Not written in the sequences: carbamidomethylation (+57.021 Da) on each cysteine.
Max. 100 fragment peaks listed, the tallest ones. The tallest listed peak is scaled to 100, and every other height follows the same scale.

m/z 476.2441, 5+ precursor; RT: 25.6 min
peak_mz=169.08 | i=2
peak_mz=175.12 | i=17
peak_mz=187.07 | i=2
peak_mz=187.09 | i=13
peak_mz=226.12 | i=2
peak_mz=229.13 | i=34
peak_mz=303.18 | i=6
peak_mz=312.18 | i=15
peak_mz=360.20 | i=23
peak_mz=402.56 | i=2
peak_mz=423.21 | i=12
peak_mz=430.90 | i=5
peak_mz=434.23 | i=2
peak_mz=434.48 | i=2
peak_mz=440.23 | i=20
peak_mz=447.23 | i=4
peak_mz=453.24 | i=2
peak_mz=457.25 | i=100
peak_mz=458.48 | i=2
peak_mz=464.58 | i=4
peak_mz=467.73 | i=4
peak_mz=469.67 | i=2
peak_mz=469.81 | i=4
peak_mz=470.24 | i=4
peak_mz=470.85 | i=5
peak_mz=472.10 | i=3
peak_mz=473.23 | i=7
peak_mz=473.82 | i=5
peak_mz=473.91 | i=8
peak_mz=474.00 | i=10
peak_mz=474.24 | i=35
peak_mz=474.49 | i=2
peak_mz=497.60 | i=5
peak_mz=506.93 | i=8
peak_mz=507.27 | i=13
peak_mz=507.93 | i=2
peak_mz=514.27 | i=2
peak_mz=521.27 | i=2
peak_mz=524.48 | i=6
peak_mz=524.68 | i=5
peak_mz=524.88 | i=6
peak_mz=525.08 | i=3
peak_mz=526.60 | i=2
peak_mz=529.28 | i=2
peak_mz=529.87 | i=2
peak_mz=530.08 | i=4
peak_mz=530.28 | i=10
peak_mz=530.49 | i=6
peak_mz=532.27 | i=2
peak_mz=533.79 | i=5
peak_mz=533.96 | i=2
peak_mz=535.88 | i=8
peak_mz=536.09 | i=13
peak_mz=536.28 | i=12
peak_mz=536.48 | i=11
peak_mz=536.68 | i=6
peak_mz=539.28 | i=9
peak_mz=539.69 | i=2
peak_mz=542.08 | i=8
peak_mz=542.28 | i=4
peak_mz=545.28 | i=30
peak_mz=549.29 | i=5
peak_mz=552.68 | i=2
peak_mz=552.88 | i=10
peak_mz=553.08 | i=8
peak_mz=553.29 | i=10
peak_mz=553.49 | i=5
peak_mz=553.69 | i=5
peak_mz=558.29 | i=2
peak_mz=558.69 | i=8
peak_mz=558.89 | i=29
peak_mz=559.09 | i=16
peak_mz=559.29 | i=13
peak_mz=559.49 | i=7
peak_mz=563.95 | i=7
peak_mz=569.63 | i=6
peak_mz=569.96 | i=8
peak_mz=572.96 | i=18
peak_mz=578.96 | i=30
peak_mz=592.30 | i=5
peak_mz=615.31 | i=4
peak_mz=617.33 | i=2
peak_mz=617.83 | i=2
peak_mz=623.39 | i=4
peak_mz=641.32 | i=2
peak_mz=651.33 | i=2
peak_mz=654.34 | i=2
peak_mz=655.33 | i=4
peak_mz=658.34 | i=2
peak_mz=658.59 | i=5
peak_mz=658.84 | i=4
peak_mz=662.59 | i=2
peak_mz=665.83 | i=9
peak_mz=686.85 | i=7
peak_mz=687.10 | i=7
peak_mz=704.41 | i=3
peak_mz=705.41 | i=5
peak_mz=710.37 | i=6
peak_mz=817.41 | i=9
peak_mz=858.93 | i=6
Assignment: RRPTQNTK[+114.0429]HGEVDTWPGQR (very high)
Elemental formula: C99H157N37O32
Mass error: +1.9 ppm
Intensity explained: 36%
From protein: Sterol regulatory element-binding protein 2 (Srebf2, Q3U1N2)
Location: 1049-1067
Neutral mass: 2376.184 Da
Fragment annotation:
* 175.12 = y1
* 229.13 = y4^2
* 303.18 = y2
* 360.20 = y3
* 430.90 = b10^3
* 457.25 = y4
* 473.91 = b11^3
* 506.93 = b12^3
* 507.27 = b12^3+i
* 545.28 = b13^3
* 578.96 = b14^3
* 617.33 = b9^2
* 617.83 = b9^2+i
* 710.37 = b11^2
* 817.41 = b13^2
* 858.93 = b14-H2O^2

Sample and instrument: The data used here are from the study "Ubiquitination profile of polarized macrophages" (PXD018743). The biological material was derived from Mus musculus. Peptides were generated by digestion with trypsin. Mass spectrometer: Q Exactive. Fragmentation method: HCD.